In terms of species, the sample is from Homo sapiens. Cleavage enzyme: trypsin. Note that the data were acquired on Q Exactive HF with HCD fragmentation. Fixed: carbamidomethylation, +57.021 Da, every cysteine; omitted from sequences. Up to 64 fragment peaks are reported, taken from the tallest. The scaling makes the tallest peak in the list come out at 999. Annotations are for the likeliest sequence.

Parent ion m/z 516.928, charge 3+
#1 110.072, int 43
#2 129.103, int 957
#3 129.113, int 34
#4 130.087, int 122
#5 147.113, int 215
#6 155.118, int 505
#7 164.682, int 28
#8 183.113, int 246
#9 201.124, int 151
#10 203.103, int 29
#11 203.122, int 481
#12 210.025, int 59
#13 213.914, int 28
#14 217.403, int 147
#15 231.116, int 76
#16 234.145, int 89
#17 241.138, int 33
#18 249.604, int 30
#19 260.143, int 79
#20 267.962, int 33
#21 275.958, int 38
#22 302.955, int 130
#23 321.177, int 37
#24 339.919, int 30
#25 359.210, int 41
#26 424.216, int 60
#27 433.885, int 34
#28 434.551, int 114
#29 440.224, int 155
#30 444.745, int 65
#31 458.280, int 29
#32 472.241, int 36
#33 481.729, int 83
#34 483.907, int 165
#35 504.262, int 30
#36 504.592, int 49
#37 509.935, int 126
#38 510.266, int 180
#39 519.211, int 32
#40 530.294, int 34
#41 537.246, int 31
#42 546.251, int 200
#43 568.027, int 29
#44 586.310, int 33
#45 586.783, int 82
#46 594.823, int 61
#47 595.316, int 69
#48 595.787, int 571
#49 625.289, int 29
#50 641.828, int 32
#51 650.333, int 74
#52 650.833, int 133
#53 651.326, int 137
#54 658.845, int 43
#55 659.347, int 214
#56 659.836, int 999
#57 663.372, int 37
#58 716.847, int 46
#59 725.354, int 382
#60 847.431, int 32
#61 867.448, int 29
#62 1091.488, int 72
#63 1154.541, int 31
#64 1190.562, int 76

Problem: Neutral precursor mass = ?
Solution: 1547.762 Da; that is (m/z − 1.00728) times 3.

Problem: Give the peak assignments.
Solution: 147.113 = y1, 234.145 = y2, 321.177 = y3, 847.431 = y8, 424.216 = y8(2+), 481.729 = y9(2+), 1091.488 = y10, 546.251 = y10(2+), 1190.562 = y11, 595.787 = y11(2+), 659.836 = y12(2+), 440.224 = y12(3+), 725.354 = y13(2+), 483.907 = y13(3+), 231.116 = b2, 359.210 = b3, 458.280 = b4, 129.103 = y1-H2O, 130.087 = y1-NH3, 537.246 = y10-H2O(2+), 586.783 = y11-H2O(2+), 650.833 = y12-H2O(2+), 651.326 = y12-NH3(2+), 716.847 = y13-NH3(2+), 203.122 = a2, 260.143 = internal MK, 472.241 = internal KVED, 129.113 = imm(R)

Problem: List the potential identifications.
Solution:
1) VMKVEDREGPSSSK, confident